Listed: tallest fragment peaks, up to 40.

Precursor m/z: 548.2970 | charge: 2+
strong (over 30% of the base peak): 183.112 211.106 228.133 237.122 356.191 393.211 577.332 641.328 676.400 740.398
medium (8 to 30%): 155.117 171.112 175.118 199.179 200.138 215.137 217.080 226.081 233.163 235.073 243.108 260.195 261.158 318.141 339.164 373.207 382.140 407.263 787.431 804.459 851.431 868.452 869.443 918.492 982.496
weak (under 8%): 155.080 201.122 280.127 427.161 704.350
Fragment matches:
260.20	y2 +IK
407.26	y3 +F
641.33	y5 +SM[Oxidation]
740.40	y6 +V
868.45	y7 +Q
982.50	y8 +N
228.13	b2 +LN
356.19	b3 +Q
577.33	y5-CH4SO
676.40	y6-CH4SO
804.46	y7-CH4SO
851.43	y7-NH3
918.49	y8-CH4SO
211.11	b2-NH3
339.16	b3-NH3
200.14	a2
233.16	internal FI-CO
235.07	internal SM[Oxidation]
243.11	internal NQ
261.16	internal FI
382.14	internal SM[Oxidation]F
Suggested sequence: LNQVSM[Oxidation]FIK - 99%
Modifications: oxidation on M6; Calculated monoisotopic mass: 1094.5794 Da; Intensity explained: 67%; Backbone bonds with an ion: 6 of 8; Measured neutral mass: 1094.579 Da; Order not fixed by the main ion series: S5-M6, I8-K9

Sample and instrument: Proteins were digested with trypsin. The peptides were measured on Q Exactive.